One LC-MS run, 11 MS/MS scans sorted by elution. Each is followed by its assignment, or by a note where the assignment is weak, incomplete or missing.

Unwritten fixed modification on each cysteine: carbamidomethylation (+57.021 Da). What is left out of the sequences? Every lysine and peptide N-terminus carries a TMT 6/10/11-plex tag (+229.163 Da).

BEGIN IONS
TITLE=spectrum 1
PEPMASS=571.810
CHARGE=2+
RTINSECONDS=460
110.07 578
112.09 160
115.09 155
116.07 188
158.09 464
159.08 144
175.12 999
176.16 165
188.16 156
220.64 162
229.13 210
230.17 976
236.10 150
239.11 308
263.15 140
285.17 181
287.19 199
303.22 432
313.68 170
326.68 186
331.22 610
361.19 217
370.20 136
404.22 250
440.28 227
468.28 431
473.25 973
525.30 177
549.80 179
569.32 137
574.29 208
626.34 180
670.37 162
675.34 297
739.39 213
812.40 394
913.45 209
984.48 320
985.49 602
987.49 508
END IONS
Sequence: THTTS[-18.0106]ASAR
Match confidence: 85%
Alternatives: none found
Backbone bonds with an ion: 6 of 8
Protein's organism: Homo sapiens
Order not shown by the fragments: A6-A8
Marked peaks: 175.12: y1, 230.17: tag ion, 473.25: y5, 331.22: b1, 110.07: imm H, 158.09: y1-NH3, 303.22: a1, 468.28: b2, 812.40: y8, 239.11: internal HT, 675.34: y7, 404.22: y4, 440.28: a2, 361.19: b5-H2O^2, 739.39: b5, 229.13: y2-NH3, 574.29: y6, 326.68: b4-H2O^2, 670.37: b4, 112.09: imm R-NH3, 159.08: internal AS, 569.32: b3, 370.20: b5^2

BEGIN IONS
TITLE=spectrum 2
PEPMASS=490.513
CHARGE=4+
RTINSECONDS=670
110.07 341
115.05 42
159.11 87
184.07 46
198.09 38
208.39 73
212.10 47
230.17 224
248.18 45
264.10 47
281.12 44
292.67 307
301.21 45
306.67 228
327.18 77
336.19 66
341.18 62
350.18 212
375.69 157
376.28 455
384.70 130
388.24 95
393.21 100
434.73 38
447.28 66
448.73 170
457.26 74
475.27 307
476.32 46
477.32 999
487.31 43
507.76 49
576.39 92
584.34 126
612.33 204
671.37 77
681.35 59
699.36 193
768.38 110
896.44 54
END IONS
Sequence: ASSHSS[-18.0106]QTQGGGSVTK
Match confidence: 80%
Alternatives: ASSHS[-18.0106]SQTQGGGSVTK (confidence 10%)
The doubt is over which residue is modified.
Protein's organism: Homo sapiens
Marked peaks, assuming the first: 477.32: y2, 376.28: y1, 110.07: imm H, 475.27: b3, 306.67: b4^2, 230.17: tag ion, 350.18: b5^2, 612.33: b4, 699.36: b5, 448.73: b7^2, 375.69: b6-H2O^2, 384.70: b6^2, 584.34: a4, 768.38: b6, 388.24: b2, 576.39: y3, 671.37: a5, 457.26: b3-H2O, 447.28: a3, 341.18: b5-H2O^2, 681.35: b5-H2O, 896.44: b7, 301.21: b1, 115.05: internal GG, 198.09: internal S[-18.0106]Q

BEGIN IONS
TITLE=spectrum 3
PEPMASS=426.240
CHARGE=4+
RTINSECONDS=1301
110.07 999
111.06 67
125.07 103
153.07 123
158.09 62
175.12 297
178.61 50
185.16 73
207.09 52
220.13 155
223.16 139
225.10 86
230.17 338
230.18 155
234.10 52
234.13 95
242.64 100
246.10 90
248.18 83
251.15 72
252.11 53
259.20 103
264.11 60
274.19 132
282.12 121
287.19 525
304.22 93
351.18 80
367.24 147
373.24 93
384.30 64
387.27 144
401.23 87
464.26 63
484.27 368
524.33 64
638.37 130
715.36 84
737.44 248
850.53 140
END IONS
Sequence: GNT[-18.0106]SGSHIVNHLVR
Match confidence: 60%
Alternatives: GNTSGS[-18.0106]HIVNHLVR (confidence 15%); GNTS[-18.0106]GSHIVNHLVR (confidence 15%)
The doubt is over which residue is modified.
Protein's organism: Homo sapiens
Marked peaks, assuming the first: 110.07: imm H, 287.19: b1, 484.27: b3, 230.17: tag ion, 175.12: y1, 737.44: y6, 387.27: y3, 850.53: y7, 223.16: internal HI-CO, 274.19: y2, 638.37: y5, 282.12: internal GSH, 259.20: a1, 373.24: a2, 401.23: b2, 225.10: internal SH, 715.36: b6, 351.18: internal VNH, 251.15: internal HI, 524.33: y4, 464.26: internal HIVN, 158.09: y1-NH3, 264.11: internal GSH-H2O, 252.11: internal NH, 207.09: internal SH-H2O

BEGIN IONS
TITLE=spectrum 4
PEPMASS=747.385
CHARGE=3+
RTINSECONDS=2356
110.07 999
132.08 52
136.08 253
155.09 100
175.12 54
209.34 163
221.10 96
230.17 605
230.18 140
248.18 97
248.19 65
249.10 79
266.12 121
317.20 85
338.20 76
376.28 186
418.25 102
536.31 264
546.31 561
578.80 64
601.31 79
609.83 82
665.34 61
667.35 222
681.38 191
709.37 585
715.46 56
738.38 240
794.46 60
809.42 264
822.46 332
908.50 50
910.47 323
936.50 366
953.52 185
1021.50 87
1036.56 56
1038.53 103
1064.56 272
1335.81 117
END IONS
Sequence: STQYLNQHQTAAMCK picked at isotope +1
Match confidence: 99%
Alternatives: none found
Backbone bonds with an ion: 14 of 14
Protein's organism: Homo sapiens
Order not shown by the fragments: none
Marked peaks: 110.07: imm H, 230.17: tag ion, 709.37: b4, 546.31: b3, 936.50: b6, 822.46: b5, 910.47: y6, 1064.56: b7, 809.42: y5, 536.31: y2, 136.08: imm Y, 738.38: y4, 667.35: y3, 681.38: a4, 376.28: y1, 266.12: internal QH, 1038.53: y7, 418.25: b2, 1021.50: y7-NH3, 317.20: b1, 601.31: b8^2, 665.34: b9^2, 794.46: a5, 1036.56: a7, 908.50: a6

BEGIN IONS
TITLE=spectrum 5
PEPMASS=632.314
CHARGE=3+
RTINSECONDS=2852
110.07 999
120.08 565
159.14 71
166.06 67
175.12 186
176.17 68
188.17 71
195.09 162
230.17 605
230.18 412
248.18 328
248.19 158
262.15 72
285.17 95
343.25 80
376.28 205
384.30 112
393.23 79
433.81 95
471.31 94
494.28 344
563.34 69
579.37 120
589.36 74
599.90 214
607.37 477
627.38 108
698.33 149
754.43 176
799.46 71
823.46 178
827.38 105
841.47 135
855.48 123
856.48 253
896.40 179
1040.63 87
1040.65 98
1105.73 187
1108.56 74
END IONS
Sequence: YTLFSASS[-18.0106]EGQNHSR
Match confidence: 85%
Alternatives: none found
Backbone bonds with an ion: 10 of 14
Protein's organism: Homo sapiens
Order not shown by the fragments: A6-S7, G10-H13
Marked peaks: 110.07: imm H, 230.17: tag ion, 120.08: imm F, 607.37: b3, 494.28: b2, 175.12: y1, 896.40: y8, 823.46: b5-H2O, 754.43: b4, 698.33: y6, 841.47: b5, 579.37: a3, 827.38: y7, 393.23: b1, 589.36: b3-H2O, 262.15: y2

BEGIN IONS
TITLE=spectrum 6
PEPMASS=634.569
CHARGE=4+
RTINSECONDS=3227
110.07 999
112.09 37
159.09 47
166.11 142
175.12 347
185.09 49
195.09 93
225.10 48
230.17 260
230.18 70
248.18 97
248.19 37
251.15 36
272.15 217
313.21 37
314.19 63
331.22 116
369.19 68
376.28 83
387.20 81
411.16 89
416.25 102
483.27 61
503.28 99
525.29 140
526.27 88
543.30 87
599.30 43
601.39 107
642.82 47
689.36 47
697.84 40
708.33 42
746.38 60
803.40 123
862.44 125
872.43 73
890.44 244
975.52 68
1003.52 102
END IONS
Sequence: WSWGGSLHGSPSIHSADPDRR picked at isotope +1
Match confidence: 99%
Alternatives: none found
Backbone bonds with an ion: 13 of 20
Protein's organism: Homo sapiens
Order not shown by the fragments: P11-D17, P18-D19
Marked peaks: 110.07: imm H, 175.12: y1, 230.17: tag ion, 890.44: b6, 272.15: y4^2, 166.11: y2^2, 525.29: y4-H2O, 862.44: a6, 803.40: b5, 331.22: y2, 416.25: b1, 1003.52: b7, 503.28: b2, 195.09: internal HG, 411.16: internal HSAD, 526.27: y4-NH3, 543.30: y4, 872.43: b6-H2O, 369.19: internal PDR, 975.52: a7, 314.19: y2-NH3, 746.38: b4, 185.09: internal SP, 225.10: internal HS, 689.36: b3, 159.09: imm W, 642.82: b10^2, 599.30: b9^2, 697.84: y13^2, 112.09: imm R-NH3, 313.21: y2-H2O, 251.15: internal LH

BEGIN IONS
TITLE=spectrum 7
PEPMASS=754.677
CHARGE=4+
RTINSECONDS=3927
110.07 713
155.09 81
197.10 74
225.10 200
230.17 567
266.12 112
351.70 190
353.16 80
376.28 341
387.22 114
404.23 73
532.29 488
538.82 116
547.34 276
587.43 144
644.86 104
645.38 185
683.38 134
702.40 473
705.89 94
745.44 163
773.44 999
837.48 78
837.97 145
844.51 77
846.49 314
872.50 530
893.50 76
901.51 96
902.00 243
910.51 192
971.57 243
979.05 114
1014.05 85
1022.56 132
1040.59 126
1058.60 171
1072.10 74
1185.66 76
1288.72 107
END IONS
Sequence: SSQIGAVVSHQSSVIPDREYLRK picked at isotope +1
Match confidence: 99%
Alternatives: none found
Backbone bonds with an ion: 12 of 22
Protein's organism: Homo sapiens
Order not shown by the fragments: S1-S2, S12-D17, R18-R22
Marked peaks: 773.44: b6, 110.07: imm H, 230.17: tag ion, 872.50: b7, 532.29: b3, 702.40: b5, 376.28: y1, 846.49: y12^2, 547.34: y6^2, 971.57: b8, 902.00: y13-NH3^2, 225.10: internal SH, 910.51: y13^2, 645.38: b4, 1058.60: b9, 745.44: a6, 837.97: y12-NH3^2, 1022.56: y15^2, 1040.59: b9-H2O, 538.82: y6-NH3^2, 387.22: internal SSVI, 979.05: y14^2, 266.12: internal HQ, 1288.72: y8-NH3, 644.86: y8-NH3^2, 901.51: y13-H2O^2, 1014.05: y15-NH3^2, 353.16: internal SHQ, 837.48: y12-H2O^2, 844.51: a7, 1185.66: y19^2, 197.10: internal SH-CO, 1072.10: y16^2, 404.23: b2

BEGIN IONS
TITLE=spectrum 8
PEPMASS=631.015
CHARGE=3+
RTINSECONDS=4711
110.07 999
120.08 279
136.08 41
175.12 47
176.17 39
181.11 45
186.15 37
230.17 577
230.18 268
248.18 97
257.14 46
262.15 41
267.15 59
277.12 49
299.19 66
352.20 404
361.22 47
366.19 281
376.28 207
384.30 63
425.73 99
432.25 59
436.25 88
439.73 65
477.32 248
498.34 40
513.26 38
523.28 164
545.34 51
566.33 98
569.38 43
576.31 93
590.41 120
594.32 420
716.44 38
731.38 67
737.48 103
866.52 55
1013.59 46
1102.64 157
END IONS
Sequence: S[-18.0106]HSAHFFEFLTK
Match confidence: 80%
Alternatives: SHS[-18.0106]AHFFEFLTK (confidence 10%)
The doubt is over which residue is modified.
Marked peaks, assuming the first: 110.07: imm H, 230.17: tag ion, 594.32: b4, 366.19: b5^2, 120.08: imm F, 477.32: y2, 376.28: y1, 523.28: b3, 590.41: y3, 737.48: y4, 566.33: a4, 576.31: b4-H2O, 436.25: b2, 731.38: b5, 299.19: b1, 439.73: b6^2, 866.52: y5, 277.12: internal FE, 1013.59: y6, 262.15: b3^2, 513.26: b7^2

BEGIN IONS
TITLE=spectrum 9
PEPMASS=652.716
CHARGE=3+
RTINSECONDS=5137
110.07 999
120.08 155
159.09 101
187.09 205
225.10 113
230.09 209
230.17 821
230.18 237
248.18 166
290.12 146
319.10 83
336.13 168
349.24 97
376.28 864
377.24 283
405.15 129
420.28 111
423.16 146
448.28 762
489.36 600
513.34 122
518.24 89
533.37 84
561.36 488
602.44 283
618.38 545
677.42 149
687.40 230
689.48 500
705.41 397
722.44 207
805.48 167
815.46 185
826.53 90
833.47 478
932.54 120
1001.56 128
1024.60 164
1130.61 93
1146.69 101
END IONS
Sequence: none found

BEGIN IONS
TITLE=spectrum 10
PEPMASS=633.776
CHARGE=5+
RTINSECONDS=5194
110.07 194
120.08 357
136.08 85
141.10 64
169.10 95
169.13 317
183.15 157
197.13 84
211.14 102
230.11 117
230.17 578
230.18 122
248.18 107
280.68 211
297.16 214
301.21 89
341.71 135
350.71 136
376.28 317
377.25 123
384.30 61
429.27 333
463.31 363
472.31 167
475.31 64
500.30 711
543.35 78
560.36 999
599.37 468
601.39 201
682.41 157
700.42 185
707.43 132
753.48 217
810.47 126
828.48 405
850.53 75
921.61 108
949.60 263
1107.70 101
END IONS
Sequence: AQAVTQPVPLANKPVPAQSTFPSK picked at isotope +1
Match confidence: 90%
Alternatives: none found
Backbone bonds with an ion: 10 of 23
Protein's organism: Homo sapiens
Order not shown by the fragments: P7-T20
Marked peaks: 560.36: y3, 500.30: b3, 230.17: tag ion, 599.37: b4, 828.48: b6, 463.31: y2, 120.08: imm F, 429.27: b2, 169.13: internal PV-CO, 376.28: y1, 753.48: internal PLANK, 297.16: internal PAQ, 280.68: y3^2, 700.42: b5, 472.31: a3, 183.15: internal PL-CO, 682.41: b5-H2O, 707.43: y4, 810.47: b6-H2O, 230.11: internal TQ, 211.14: internal PL, 169.10: internal PA, 301.21: b1, 197.13: internal PV, 543.35: internal ANK, 850.53: internal PLANKP, 141.10: internal PA-CO

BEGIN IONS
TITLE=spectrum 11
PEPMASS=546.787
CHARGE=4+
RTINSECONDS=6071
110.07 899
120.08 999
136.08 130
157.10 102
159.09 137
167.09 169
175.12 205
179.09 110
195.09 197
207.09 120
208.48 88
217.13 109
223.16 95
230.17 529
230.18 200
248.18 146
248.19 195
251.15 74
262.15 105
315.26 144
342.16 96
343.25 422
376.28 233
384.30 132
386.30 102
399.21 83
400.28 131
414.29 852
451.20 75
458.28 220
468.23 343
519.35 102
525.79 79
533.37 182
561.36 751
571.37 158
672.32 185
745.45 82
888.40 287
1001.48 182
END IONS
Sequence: LAFPSPFGHLSEGFS[-18.0106]HSR
Match confidence: 90%
Alternatives: none found
Backbone bonds with an ion: 11 of 17
Protein's organism: Homo sapiens
Order not shown by the fragments: P4-S5, P6-H9, S11-E12, G13-F14
Marked peaks: 120.08: imm F, 110.07: imm H, 414.29: b2, 561.36: b3, 230.17: tag ion, 343.25: b1, 468.23: y4, 888.40: y8, 175.12: y1, 195.09: internal GH, 672.32: y6, 1001.48: y9, 533.37: a3, 167.09: internal GH-CO, 315.26: a1, 207.09: internal S[-18.0106]H, 179.09: internal S[-18.0106]H-CO, 262.15: y2, 386.30: a2, 342.16: internal FGH, 223.16: internal HL-CO, 399.21: y3, 745.45: b5, 451.20: y4-NH3, 251.15: internal HL

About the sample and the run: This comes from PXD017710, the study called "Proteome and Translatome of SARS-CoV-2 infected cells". The specimen is from Homo sapiens. The sample: run type: fraction series; material: cells; fraction: 8. Peptides were generated by digestion with trypsin. Instrument: Q Exactive HF, HCD.